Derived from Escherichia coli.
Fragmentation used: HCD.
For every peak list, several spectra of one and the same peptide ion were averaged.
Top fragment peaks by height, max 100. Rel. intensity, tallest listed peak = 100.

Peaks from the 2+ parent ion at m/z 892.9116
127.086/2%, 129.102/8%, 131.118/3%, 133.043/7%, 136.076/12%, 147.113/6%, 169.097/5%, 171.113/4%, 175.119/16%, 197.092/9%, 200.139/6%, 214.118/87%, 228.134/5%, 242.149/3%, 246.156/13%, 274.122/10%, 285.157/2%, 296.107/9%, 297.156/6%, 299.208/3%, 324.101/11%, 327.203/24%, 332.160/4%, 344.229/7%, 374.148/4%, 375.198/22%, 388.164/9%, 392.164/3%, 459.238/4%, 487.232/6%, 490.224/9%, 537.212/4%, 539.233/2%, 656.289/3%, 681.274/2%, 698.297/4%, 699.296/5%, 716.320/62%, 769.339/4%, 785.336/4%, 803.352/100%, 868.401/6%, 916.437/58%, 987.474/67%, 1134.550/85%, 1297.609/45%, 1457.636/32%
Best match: VN[Deamidated]IC[Carbamidomethyl]YFALSPEDEAR (99%)
Molecular formula: C78H117N19O27S; Monoisotopic mass: 1783.8087 Da; Cleavages seen: 11 of 14; Source protein: Penicillin-binding protein activator LpoA (lpoA, P45464); Location: 417-431; Taxon: Escherichia coli
Annotation: 133.04 is immonium C(cam) | 136.08 is immonium Y | 175.12 is y1 | 197.09 is b2-H2O | 246.16 is y2 | 274.12 is int. IC[Carbamidomethyl] | 296.11 is int. C[Carbamidomethyl]Y-CO | 324.10 is int. C[Carbamidomethyl]Y | 375.20 is y3 | 490.22 is y4 | 699.30 is y6-NH3 | 716.32 is y6 | 785.34 is y7-H2O | 803.35 is y7 | 916.44 is y8 | 987.47 is y9 | 1134.55 is y10 | 1297.61 is y11 | 1457.64 is y12